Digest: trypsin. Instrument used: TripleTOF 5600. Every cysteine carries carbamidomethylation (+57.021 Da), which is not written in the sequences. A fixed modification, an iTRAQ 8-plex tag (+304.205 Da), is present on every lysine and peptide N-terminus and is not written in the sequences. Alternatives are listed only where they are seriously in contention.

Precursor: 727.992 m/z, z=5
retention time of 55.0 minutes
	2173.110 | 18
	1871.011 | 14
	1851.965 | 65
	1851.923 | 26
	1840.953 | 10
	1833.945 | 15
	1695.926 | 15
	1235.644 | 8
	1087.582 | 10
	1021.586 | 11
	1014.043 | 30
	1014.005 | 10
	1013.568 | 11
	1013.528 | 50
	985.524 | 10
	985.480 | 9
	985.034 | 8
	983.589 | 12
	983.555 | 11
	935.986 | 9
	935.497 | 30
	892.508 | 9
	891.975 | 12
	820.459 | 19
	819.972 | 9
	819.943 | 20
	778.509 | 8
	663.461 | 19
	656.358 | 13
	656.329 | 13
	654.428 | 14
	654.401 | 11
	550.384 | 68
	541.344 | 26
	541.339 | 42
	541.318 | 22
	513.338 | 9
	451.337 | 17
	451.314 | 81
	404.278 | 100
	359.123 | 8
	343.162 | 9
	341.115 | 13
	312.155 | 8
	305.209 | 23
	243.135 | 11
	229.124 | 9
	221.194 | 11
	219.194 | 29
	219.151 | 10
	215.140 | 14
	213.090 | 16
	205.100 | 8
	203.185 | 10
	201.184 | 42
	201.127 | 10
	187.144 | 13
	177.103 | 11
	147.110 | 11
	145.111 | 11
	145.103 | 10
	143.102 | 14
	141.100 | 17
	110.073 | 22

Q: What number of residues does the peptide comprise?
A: 28 residues long.

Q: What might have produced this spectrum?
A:
* VHILTDGRDVLDGSSVGFVETLENDLVK | 0.99

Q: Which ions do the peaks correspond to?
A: b(1) (404.28); y(1) (451.31); y(2) (550.38); b(15)-H2O (1851.97); b(17) 2+ (1013.53); b(2) (541.34); b(15) 2+ (935.50); cleaved tag (305.21); immonium H (110.07); y(3) (663.46); b(13) (1695.93); b(3) (654.43); internal-LT (215.14); b(9) 2+ (656.36); internal-LT-CO (187.14); b(14) 2+ (891.98); b(6) (983.59); internal-LE (243.14); y(6) (1021.59); a(2) (513.34); internal-NDL (343.16); b(12) 2+ (819.97); y(4) (778.51); b(16) 2+ (985.03)

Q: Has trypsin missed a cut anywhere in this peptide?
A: Yes, 1: after R8.

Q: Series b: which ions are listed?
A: b1, b2, b3, b6, b9, b12, b13, b14, b15, b16 and b17.

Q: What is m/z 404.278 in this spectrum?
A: m/z 404.278 represents b(1), namely the first residue (V), charge 1+.